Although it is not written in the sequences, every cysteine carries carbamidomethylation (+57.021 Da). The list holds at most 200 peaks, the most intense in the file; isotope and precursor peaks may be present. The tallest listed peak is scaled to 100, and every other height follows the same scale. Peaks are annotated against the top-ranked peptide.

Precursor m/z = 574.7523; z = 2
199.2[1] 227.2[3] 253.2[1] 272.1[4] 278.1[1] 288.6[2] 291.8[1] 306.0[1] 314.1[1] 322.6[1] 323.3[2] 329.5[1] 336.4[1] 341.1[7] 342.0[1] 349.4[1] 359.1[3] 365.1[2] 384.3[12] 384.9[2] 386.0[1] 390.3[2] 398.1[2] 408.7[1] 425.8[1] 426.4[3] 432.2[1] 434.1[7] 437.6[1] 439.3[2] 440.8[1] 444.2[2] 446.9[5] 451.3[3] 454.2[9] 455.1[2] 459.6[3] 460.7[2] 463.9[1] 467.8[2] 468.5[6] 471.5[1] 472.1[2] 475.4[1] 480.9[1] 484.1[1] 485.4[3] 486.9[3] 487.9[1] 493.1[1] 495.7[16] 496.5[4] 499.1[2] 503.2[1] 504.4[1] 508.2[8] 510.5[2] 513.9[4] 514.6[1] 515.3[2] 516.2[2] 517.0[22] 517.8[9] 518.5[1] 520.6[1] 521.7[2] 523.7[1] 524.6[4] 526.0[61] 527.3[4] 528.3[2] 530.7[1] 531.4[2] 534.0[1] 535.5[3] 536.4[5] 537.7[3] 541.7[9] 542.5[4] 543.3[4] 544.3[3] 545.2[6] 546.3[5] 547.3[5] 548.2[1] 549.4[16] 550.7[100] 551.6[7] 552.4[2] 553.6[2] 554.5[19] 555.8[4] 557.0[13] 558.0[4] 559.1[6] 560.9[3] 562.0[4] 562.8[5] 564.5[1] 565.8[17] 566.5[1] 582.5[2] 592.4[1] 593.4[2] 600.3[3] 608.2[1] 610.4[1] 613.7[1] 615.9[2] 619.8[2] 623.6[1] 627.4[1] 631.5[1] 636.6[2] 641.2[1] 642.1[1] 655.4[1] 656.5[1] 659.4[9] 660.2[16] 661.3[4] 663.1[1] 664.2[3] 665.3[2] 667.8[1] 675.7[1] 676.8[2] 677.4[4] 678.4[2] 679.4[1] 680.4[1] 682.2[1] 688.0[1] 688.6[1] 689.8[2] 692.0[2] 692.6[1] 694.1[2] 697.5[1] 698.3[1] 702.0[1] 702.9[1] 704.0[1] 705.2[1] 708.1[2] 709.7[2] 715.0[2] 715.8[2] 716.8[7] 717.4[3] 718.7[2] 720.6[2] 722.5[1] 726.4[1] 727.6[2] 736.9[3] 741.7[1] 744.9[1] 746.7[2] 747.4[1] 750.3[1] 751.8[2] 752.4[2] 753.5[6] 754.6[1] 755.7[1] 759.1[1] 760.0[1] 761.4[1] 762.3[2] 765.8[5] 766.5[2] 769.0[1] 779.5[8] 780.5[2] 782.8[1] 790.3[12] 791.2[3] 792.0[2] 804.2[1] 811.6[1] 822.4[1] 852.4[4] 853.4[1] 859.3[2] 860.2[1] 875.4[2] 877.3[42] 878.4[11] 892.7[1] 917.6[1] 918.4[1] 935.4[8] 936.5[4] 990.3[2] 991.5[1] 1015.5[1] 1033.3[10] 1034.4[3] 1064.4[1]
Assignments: 434.1 is y3+ +HT[Phospho]P, 549.4 is y4+ +D, 790.3 is y6+ +IQ, 877.3 is y7+ +S, 990.3 is y8+ +L, 495.7 is y8++, 272.1 is b3+ +TGL, 359.1 is b4+ +S, 472.1 is b5+ +I, 600.3 is b6+ +Q, 852.4 is b8+ +DH, 1033.3 is b9+ +T[Phospho], 451.3 is y4-H3PO4+, 660.2 is y5-NH3+, 779.5 is y7-H3PO4+, 454.2 is b5-H2O+, 935.4 is b9-H3PO4+, 526.0 is precursor-H3PO4++, 565.8 is precursor-H2O++, 455.1 is b5-H2O+ 13C, 661.3 is y5-NH3+ 13C, 780.5 is y7-H3PO4+ 13C, 791.2 is y6+ 13C, 853.4 is b8+ 13C, 878.4 is y7+ 13C, 936.5 is b9-H3PO4+ 13C, 1034.4 is b9+ 13C
Candidate: TGLSIQDHT[Phospho]P
Assignment confidence: 99%
PTMs: phosphorylation on T9 | Chemical formula: C45H74N13O20P | Monoisotopic mass: 1147.4911 Da | Matched intensity: 34% | Bonds covered: 8 of 9 | Neutral mass: 1147.490 Da | Order not fixed by the main ion series: T1-G2

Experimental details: The material is from Arabidopsis thaliana. Cleavage enzyme: trypsin. Spectra were acquired on LTQ Orbitrap. Fragments were measured at unit resolution, so match them within 0.5 m/z.